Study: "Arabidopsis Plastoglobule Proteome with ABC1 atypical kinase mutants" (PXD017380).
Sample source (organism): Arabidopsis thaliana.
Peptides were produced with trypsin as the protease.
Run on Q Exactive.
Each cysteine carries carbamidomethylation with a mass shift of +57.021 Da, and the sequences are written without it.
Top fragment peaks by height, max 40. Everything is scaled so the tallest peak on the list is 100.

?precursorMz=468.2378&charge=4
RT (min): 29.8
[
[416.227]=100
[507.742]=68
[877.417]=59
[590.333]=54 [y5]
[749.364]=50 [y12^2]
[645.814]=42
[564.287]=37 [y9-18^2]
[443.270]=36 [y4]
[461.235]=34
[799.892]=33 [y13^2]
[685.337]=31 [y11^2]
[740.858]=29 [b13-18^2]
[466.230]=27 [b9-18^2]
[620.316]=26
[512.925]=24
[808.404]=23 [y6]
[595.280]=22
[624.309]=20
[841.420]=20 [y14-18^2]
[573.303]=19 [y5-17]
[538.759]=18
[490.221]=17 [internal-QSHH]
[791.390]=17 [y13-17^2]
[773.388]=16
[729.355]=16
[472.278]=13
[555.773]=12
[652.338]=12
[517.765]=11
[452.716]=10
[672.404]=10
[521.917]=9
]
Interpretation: LGTTQSHHSLW(diox)FAQPK (tentative)
Neutral mass: 1868.922 Da